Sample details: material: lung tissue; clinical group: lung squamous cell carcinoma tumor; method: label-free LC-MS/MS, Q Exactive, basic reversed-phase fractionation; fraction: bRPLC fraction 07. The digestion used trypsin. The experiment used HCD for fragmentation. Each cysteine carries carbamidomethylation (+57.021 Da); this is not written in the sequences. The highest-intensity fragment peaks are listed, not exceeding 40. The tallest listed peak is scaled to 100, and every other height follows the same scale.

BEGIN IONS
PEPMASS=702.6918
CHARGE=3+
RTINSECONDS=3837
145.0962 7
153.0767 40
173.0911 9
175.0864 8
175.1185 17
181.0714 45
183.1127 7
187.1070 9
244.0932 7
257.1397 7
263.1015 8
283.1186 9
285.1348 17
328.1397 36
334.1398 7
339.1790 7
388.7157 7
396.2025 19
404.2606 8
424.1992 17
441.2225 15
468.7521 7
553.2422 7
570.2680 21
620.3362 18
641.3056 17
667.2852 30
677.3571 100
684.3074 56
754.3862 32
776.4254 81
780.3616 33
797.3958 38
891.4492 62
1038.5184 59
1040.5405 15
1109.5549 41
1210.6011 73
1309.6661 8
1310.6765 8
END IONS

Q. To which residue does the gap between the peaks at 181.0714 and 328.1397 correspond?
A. gap=147.0683; residue=phenylalanine (F); residue mass=147.0684

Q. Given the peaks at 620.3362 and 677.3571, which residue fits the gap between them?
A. The spacing comes out at 57.0209. That corresponds to glycine (G), residue mass 57.0215.

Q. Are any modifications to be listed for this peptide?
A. Yes, modified as follows: carbamylation on the N-terminus.

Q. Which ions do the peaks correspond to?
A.
175.1185 → y1
404.2606 → y3
620.3362 → y5
677.3571 → y6
339.1790 → y6++
776.4254 → y7
388.7157 → y7++
891.4492 → y8
1038.5184 → y9
1109.5549 → y10
1210.6011 → y11
1309.6661 → y12
181.0714 → b1
328.1397 → b2
441.2225 → b3
570.2680 → b4
684.3074 → b5
797.3958 → b6
667.2852 → b5-NH3
780.3616 → b6-NH3
153.0767 → a1
145.0962 → int(TA-CO)
173.0911 → int(TA)
244.0932 → int(EN)
263.1015 → int(FD)
334.1398 → int(AFD)
1310.6765 → y12 M+1

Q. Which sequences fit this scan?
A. [Carbamyl]-HFLENLVTAFDVGSEKTR
Probability correct: 99%
Close rivals: none found

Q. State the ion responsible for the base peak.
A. The signal at m/z 677.3571 corresponds to y6, namely the last 6 residues (GSEKTR), charge 1+.

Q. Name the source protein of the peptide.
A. Collagen alpha-1(XIV) chain (COL14A1, Q05707), residues 179 to 196.

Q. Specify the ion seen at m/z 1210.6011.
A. The signal at m/z 1210.6011 is annotated y11: the last 11 residues (TAFDVGSEKTR), charge 1+.